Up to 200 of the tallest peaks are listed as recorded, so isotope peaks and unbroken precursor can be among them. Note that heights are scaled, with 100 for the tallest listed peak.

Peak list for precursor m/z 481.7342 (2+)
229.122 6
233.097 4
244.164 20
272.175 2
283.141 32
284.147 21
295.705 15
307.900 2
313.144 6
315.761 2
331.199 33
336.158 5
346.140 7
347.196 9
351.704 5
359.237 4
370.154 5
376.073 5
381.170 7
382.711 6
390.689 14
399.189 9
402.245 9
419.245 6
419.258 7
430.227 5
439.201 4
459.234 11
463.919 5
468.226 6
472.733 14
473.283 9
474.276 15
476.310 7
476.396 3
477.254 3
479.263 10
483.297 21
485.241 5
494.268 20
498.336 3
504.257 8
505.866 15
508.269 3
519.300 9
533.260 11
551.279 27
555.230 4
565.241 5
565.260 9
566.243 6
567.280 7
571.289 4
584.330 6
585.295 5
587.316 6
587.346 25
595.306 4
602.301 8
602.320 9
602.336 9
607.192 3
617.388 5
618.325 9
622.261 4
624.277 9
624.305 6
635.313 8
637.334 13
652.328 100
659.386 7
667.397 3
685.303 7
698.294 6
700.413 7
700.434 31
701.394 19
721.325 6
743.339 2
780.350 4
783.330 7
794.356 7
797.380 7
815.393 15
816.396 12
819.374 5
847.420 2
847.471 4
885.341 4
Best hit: FYTGYSPK
Assignment confidence: 99%
Other possibilities: nothing close
Modifications: none
Elemental formula: C47H63N9O13
Error: -0.7 ppm
Bonds covered: 6 of 7
Taxon: Caulobacter vibrioides
Precursor neutral mass: 961.454 Da
Assigned peaks: 244.16 y2, 283.14 a2, 331.20 y3, 399.19 y7-H2O++, 472.73 prec-H2O++, 494.27 y4, 533.26 y5-H2O, 551.28 y5, 635.31 y6-NH3, 652.33 y6, 797.38 y7-H2O, 815.39 y7, 816.40 y7 isotope

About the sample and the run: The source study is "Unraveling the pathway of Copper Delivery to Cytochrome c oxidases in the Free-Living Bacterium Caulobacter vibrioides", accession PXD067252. Species of origin: Caulobacter vibrioides NA1000. Washed cell pellets lysed by pressure disruption with 0.01% SDS; FASP with DTT/iodoacetamide and overnight trypsin digestion; nanoElute C18 25 cm nano-LC coupled to timsTOF Pro, DDA-PASEF, Mascot search. Recorded for this sample: strain: NA1000; material: whole cells. Digestion of the proteins employed trypsin. MS/MS acquired on timsTOF Pro.